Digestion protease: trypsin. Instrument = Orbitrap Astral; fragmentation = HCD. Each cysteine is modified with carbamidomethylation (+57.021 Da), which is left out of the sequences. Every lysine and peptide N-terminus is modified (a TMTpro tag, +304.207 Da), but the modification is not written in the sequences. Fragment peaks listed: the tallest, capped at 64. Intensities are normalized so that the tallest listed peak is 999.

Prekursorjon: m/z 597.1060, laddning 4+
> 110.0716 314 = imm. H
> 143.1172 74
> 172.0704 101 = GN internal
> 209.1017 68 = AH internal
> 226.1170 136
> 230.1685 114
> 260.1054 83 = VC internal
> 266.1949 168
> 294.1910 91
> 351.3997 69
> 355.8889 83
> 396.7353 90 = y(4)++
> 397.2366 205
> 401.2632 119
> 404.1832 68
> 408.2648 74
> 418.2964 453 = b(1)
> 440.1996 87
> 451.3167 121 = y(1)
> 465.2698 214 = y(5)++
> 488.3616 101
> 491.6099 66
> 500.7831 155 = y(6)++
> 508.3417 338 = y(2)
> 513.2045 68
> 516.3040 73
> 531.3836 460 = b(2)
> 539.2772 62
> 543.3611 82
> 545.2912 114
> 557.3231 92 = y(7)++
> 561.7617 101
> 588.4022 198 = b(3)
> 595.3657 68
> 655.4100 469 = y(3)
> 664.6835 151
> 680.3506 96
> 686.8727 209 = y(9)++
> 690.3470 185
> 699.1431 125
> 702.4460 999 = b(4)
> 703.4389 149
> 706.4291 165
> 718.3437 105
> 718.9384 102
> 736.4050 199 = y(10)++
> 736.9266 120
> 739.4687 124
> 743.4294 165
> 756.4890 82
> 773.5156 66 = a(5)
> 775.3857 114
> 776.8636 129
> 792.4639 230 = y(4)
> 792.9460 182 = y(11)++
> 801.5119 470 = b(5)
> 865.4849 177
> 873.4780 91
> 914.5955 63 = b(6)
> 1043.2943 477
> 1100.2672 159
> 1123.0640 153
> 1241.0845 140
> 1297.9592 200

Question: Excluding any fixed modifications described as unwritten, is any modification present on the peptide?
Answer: No modification to report.

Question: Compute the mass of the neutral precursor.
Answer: Take the m/z, subtract 1.00728, multiply what remains by 4, and you get 2384.395 Da.

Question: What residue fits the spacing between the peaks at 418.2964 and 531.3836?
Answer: gap=113.0872; residue=leucine or isoleucine (L/I); residue mass=113.0841

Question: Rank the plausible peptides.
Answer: LLGNVLVCVLAHHFGK (confidence 0.99)

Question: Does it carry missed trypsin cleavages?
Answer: No, none.

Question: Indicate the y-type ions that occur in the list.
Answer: y1, y2, y3, y4, y5, y6, y7, y9, y10 and y11.

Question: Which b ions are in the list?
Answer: b1, b2, b3, b4, b5 and b6.